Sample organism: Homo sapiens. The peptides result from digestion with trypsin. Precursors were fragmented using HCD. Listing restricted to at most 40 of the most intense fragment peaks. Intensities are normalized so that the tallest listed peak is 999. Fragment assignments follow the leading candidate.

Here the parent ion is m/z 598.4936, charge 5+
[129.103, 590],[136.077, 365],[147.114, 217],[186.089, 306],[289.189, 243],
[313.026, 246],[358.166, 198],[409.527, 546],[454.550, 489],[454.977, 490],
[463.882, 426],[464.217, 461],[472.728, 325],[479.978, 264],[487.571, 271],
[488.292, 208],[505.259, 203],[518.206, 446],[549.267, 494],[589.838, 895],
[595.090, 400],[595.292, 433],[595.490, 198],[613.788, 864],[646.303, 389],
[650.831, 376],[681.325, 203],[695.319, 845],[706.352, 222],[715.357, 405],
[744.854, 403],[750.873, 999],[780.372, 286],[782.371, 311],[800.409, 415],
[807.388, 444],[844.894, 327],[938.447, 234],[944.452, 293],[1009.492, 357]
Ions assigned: y(1) +K 147.114, y(3) +AA 289.189, y(8) 807.388, y(9) +H 944.452, y(9)++ 472.728, y(12)++ +VEK 650.831, y(13)++ +E 715.357, y(14)++ +A 750.873, y(15)++ +V 800.409, b(4) 518.206, b(5) +K 646.303, b(10)++ 549.267, b(11)++ +E 613.788, b(11)+++ 409.527, b(12)++ +Y 695.319, b(12)+++ 463.882, b(13)++ +V 744.854, b(14)++ +A 780.372, b(15)++ +E 844.894, y(1)-H2O 129.103, y(9)-NH3++ 464.217, y(13)-H2O++ 706.352, b(6)-H2O++ 358.166, prec-NH3^5 595.090, imm(Y) 136.077, prec-NH3^5 iso1 595.292, prec-NH3^5 iso2 595.490
Sequence: DRMDKSAVGHEYVAEVEKHSSQTDAAK (99%)
Calculated mass: 2987.4043 Da | Mass error: +9.1 ppm | Cleavages seen: 12 of 26 | Source protein: Hematopoietic lineage cell-specific protein (HCLS1, P14317) | Protein positions: 92-118 | Taxon: Homo sapiens | Measured neutral mass: 2987.432 Da | Residues whose order the peaks leave open: D1-D4, S6-H10, V16-K18, S20-D24